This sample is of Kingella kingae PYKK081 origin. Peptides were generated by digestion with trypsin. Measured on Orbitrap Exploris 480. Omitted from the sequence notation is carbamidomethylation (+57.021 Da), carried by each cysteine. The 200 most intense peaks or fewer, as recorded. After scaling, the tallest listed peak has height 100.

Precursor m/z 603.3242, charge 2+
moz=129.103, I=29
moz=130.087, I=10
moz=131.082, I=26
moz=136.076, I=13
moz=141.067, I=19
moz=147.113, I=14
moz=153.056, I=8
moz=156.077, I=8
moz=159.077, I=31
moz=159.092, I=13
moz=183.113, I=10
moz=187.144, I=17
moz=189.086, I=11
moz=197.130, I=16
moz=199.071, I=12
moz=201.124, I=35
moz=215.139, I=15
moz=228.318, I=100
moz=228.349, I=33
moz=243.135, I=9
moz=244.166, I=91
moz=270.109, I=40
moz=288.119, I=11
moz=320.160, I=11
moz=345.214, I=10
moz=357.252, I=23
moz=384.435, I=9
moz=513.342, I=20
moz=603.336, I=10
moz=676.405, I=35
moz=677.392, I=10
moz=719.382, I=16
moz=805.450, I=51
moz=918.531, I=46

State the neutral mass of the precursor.
It comes to 1204.634 Da, via (m/z − 1.00728) × 2.

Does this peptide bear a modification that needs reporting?
None.

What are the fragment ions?
129.10 [y1-H2O+], 130.09 [y1-NH3+], 131.08 [a2+], 136.08 [immonium Y], 141.07 [b2-H2O+], 147.11 [y1+], 159.08 [b2+], 215.14 [internal-EL-CO], 243.14 [internal-EL], 244.17 [y2+], 270.11 [b3-H2O+], 288.12 [b3+], 320.16 [internal-YGV], 357.25 [y3+], 513.34 [y5+], 676.41 [y6+], 805.45 [y7+], 918.53 [y8+]

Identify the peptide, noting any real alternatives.
ASELEYGVLPK, secure